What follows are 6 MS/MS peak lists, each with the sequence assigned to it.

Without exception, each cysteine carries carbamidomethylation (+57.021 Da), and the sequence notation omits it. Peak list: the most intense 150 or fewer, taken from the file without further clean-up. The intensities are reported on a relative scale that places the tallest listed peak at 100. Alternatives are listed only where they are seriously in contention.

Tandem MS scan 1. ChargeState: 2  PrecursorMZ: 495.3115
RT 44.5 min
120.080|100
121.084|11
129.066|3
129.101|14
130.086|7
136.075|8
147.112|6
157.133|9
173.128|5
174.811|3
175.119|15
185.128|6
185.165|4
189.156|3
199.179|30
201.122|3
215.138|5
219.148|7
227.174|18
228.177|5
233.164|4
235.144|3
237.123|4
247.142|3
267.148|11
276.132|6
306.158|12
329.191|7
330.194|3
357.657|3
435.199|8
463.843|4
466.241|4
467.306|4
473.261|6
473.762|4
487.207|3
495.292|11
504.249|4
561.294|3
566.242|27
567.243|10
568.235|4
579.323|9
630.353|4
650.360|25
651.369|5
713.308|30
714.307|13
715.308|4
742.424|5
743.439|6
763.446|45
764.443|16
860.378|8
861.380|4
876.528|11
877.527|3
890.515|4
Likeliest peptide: ILLALQYR (confidence 0.99)
Error: +1.5 ppm; Protein match: Lant_dehydr_C domain-containing protein (B0432.10, P90991); Neutral mass: 988.608 Da; Order not shown by the fragments: Q6-Y7
What each peak is:
175.119,y(1)
466.241,y(3)
579.323,y(4)
650.360,y(5)
763.446,y(6)
876.528,y(7)
227.174,b(2)
199.179,a(2)
136.075,Y immonium
228.177,b(2) M+1
651.369,y(5) M+1
764.443,y(6) M+1
877.527,y(7) M+1

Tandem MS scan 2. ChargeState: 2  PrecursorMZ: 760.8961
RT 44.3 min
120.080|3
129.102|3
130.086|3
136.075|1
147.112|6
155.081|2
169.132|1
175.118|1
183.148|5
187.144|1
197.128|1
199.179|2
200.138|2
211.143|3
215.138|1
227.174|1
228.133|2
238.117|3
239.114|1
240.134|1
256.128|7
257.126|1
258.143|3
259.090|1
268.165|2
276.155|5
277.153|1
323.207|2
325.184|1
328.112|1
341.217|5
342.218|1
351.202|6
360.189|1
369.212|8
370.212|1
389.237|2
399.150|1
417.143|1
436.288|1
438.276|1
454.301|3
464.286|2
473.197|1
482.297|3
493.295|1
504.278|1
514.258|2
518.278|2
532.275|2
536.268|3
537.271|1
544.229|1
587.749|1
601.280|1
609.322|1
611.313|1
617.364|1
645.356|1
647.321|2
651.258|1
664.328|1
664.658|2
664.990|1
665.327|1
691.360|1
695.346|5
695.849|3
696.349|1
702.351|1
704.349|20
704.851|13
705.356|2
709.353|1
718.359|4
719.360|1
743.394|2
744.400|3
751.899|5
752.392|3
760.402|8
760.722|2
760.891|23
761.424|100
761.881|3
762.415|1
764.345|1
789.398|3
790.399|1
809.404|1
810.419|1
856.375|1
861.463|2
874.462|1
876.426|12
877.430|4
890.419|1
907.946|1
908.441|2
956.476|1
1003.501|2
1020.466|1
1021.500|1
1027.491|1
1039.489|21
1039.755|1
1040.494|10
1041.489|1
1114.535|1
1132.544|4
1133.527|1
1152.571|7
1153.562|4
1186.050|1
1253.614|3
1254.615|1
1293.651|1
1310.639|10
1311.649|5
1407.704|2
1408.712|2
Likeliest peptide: LPGTIYSAAEEIEK (confidence 0.99)
Error: +0.4 ppm; Protein match: Hydroxysteroid dehydrogenase-like protein 2 (dhs-6, Q09979); Neutral mass: 1519.778 Da; Order not shown by the fragments: none
What each peak is:
147.112,y(1)
276.155,y(2)
389.237,y(3)
518.278,y(4)
647.321,y(5)
718.359,y(6)
789.398,y(7)
876.426,y(8)
1039.489,y(9)
1152.571,y(10)
1253.614,y(11)
1310.639,y(12)
1407.704,y(13)
704.349,y(13)(2+)
211.143,b(2)
268.165,b(3)
369.212,b(4)
482.297,b(5)
645.356,b(6)
874.462,b(9)
1003.501,b(10)
1132.544,b(11)
129.102,y(1)-18
130.086,y(1)-17
258.143,y(2)-18
695.346,y(13)-18(2+)
351.202,b(4)-18
464.286,b(5)-18
1114.535,b(11)-18
183.148,a(2)
341.217,a(4)
454.301,a(5)
617.364,a(6)
760.891,precursor(2+)
155.081,internal-PG
187.144,internal-TI-28
197.128,internal-TI-18
215.138,internal-TI
238.117,internal-PGT-18
256.128,internal-PGT
259.090,internal-EE
277.153,internal-IY
532.275,internal-PGTIY
136.075,Y immonium
342.218,a(4) M+1
370.212,b(4) M+1
695.849,y(13)-18(2+) M+1
696.349,y(13)-18(2+) M+2
704.851,y(13)(2+) M+1
705.356,y(13)(2+) M+2
719.360,y(6) M+1
790.399,y(7) M+1
877.430,y(8) M+1
1040.494,y(9) M+1
1041.489,y(9) M+2
1254.615,y(11) M+1
1311.649,y(12) M+1
1408.712,y(13) M+1

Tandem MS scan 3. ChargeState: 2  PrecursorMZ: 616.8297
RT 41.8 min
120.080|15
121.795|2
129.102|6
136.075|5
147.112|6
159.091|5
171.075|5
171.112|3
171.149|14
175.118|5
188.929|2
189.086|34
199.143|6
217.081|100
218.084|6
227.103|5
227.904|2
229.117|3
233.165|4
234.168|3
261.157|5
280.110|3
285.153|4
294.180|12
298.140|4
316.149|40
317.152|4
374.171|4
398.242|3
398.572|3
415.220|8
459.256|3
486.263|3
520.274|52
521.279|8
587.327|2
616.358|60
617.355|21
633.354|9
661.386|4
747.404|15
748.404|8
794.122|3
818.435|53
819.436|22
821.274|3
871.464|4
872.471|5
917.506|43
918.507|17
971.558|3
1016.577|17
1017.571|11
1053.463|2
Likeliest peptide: SEVVANLPEFK (confidence 0.99)
Error: -0.0 ppm; Protein match: DUF2013 domain-containing protein (CELE_F41G3.6, Q20287); Neutral mass: 1231.645 Da; Order not shown by the fragments: S1-E2, P8-E9
What each peak is:
147.112,y(1)
294.180,y(2)
520.274,y(4)
633.354,y(5)
747.404,y(6)
818.435,y(7)
917.506,y(8)
459.256,y(8)(2+)
1016.577,y(9)
217.081,b(2)
316.149,b(3)
415.220,b(4)
129.102,y(1)-18
298.140,b(3)-18
189.086,a(2)
171.112,internal-VA
171.149,internal-VV-28
199.143,internal-VV
227.103,internal-PE
229.117,internal-EV
285.153,internal-VAN
374.171,internal-PEF
120.080,F immonium
218.084,b(2) M+1
317.152,b(3) M+1
521.279,y(4) M+1
748.404,y(6) M+1
819.436,y(7) M+1
918.507,y(8) M+1

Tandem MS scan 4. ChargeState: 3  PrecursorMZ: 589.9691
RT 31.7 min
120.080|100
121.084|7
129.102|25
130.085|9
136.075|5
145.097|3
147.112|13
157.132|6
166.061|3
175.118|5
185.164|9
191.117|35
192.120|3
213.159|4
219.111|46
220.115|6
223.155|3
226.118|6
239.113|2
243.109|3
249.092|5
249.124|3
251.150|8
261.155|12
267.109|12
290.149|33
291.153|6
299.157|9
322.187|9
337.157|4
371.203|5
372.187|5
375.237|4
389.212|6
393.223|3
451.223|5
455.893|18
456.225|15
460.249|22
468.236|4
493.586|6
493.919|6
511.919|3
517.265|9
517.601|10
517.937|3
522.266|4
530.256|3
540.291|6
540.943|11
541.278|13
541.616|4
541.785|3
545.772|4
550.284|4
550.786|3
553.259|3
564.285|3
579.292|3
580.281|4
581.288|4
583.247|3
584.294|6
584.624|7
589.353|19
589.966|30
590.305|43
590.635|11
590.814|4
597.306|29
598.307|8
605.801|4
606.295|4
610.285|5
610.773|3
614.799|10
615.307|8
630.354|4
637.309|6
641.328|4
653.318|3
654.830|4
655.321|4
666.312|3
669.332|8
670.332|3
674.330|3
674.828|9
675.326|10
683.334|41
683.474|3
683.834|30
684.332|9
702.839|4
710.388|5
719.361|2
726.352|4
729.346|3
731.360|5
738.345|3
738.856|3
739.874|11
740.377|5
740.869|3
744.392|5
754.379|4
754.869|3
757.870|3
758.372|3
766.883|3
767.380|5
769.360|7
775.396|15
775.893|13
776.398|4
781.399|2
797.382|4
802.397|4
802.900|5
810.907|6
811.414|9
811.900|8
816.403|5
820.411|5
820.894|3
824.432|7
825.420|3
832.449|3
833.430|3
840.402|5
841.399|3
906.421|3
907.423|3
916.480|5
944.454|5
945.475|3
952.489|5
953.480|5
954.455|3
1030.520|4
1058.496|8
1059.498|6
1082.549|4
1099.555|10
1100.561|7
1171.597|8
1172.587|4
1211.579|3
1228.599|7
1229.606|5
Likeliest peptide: FAALHEFQNLHAQNK (confidence 0.99)
Error: +0.1 ppm; Protein match: Glycogen [starch] synthase (gsy-1, Q9U2D9); Neutral mass: 1766.885 Da; Order not shown by the fragments: none
What each peak is:
147.112,y(1)
261.155,y(2)
389.212,y(3)
460.249,y(4)
597.306,y(5)
299.157,y(5)(2+)
710.388,y(6)
824.432,y(7)
952.489,y(8)
1099.555,y(9)
550.284,y(9)(2+)
1228.599,y(10)
614.799,y(10)(2+)
683.334,y(11)(2+)
739.874,y(12)(2+)
493.586,y(12)(3+)
775.396,y(13)(2+)
517.265,y(13)(3+)
810.907,y(14)(2+)
540.943,y(14)(3+)
219.111,b(2)
290.149,b(3)
540.291,b(5)
669.332,b(6)
816.403,b(7)
944.454,b(8)
1058.496,b(9)
1171.597,b(10)
654.830,b(11)(2+)
754.379,b(13)(2+)
129.102,y(1)-18
130.085,y(1)-17
371.203,y(3)-18
372.187,y(3)-17
580.281,y(5)-17
468.236,y(8)-17(2+)
1211.579,y(10)-17
605.801,y(10)-18(2+)
606.295,y(10)-17(2+)
674.330,y(11)-18(2+)
674.828,y(11)-17(2+)
731.360,y(12)-17(2+)
766.883,y(13)-17(2+)
802.397,b(14)-18(2+)
191.117,a(2)
584.294,precursor-17(3+)
589.966,precursor(3+)
223.155,internal-LH-28
239.113,internal-HE-28
243.109,internal-QN
251.150,internal-LH
267.109,internal-HE
322.187,internal-ALH
337.157,internal-HAQ
393.223,internal-AALH
120.080,F immonium
121.084,F immonium M+1
192.120,a(2) M+1
220.115,b(2) M+1
291.153,b(3) M+1
493.919,y(12)(3+) M+1
517.601,y(13)(3+) M+1
517.937,y(13)(3+) M+2
541.278,y(14)(3+) M+1
541.616,y(14)(3+) M+2
550.786,y(9)(2+) M+1
584.624,precursor-17(3+) M+1
590.305,precursor(3+) M+1
590.635,precursor(3+) M+2
598.307,y(5) M+1
615.307,y(10)(2+) M+1
670.332,b(6) M+1
675.326,y(11)-17(2+) M+1
683.834,y(11)(2+) M+1
684.332,y(11)(2+) M+2
740.377,y(12)(2+) M+1
767.380,y(13)-17(2+) M+1
775.893,y(13)(2+) M+1
776.398,y(13)(2+) M+2
802.900,b(14)-18(2+) M+1
811.414,y(14)(2+) M+1
1059.498,b(9) M+1
1100.561,y(9) M+1
1229.606,y(10) M+1

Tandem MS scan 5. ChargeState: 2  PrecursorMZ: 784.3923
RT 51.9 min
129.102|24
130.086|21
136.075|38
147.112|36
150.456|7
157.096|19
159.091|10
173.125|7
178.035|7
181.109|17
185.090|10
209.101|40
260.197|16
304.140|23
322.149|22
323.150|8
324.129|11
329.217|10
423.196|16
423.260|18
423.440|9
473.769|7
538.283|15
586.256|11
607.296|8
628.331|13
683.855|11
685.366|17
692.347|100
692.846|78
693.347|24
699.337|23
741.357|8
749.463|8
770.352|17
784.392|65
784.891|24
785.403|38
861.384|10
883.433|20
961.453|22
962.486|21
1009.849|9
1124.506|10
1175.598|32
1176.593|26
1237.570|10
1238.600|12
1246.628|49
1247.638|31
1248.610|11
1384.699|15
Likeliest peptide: SPHADVYIFDYLK (confidence 0.99)
Error: -1.1 ppm; Protein match: Probable histone-binding protein lin-53 (lin-53, P90916); Neutral mass: 1566.770 Da; Order not shown by the fragments: S1-P2, D5-V6
What each peak is:
147.112,y(1)
260.197,y(2)
423.260,y(3)
538.283,y(4)
685.366,y(5)
1175.598,y(9)
1246.628,y(10)
692.347,y(11)(2+)
185.090,b(2)
322.149,b(3)
304.140,b(6)(2+)
770.352,b(7)
883.433,b(8)
129.102,y(1)-18
130.086,y(1)-17
157.096,a(2)
784.392,precursor(2+)
181.109,internal-HA-28
209.101,internal-HA
324.129,internal-HAD
423.196,internal-HADV
136.075,Y immonium
323.150,b(3) M+1
692.846,y(11)(2+) M+1
693.347,y(11)(2+) M+2
784.891,precursor(2+) M+1
1176.593,y(9) M+1
1247.638,y(10) M+1

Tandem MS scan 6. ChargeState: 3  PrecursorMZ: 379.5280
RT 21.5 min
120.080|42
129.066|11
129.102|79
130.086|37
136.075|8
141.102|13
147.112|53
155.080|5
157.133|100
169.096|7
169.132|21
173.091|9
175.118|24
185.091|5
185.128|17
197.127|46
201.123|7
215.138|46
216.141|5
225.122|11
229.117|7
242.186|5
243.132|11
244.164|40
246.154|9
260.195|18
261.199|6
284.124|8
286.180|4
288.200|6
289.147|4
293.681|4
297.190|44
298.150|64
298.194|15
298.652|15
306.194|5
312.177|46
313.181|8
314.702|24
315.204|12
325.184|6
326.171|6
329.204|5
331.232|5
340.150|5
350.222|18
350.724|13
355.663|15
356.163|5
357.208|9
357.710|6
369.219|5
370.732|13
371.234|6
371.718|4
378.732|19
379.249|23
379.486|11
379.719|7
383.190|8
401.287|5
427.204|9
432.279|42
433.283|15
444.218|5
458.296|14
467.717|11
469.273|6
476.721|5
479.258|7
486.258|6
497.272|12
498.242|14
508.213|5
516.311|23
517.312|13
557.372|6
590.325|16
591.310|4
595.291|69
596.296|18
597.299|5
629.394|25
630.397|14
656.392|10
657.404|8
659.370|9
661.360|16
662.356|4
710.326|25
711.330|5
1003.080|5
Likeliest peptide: AIEIDPADHR (confidence 0.99)
Error: -0.0 ppm; Protein match: Cell division cycle protein 23 homolog (mat-3, Q19294); Neutral mass: 1135.562 Da; Order not shown by the fragments: A1-I2, E3-I4
What each peak is:
175.118,y(1)
312.177,y(2)
427.204,y(3)
498.242,y(4)
595.291,y(5)
298.150,y(5)(2+)
710.326,y(6)
355.663,y(6)(2+)
476.721,y(8)(2+)
185.128,b(2)
289.147,y(5)-18(2+)
467.717,y(8)-18(2+)
157.133,a(2)
284.124,internal-DPA
326.171,internal-IDP
298.652,y(5)(2+) M+1
313.181,y(2) M+1
356.163,y(6)(2+) M+1
596.296,y(5) M+1
597.299,y(5) M+2
711.330,y(6) M+1

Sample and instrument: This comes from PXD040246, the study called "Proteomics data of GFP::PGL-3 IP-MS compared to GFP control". The analysed material came from Caenorhabditis elegans. Recorded for this sample: material: embryos; treatment: heat stress (26 °C); extract: GFP-Trap immunoprecipitation. Proteins were proteolysed with trypsin. Acquisition: HCD on Orbitrap Exploris 480.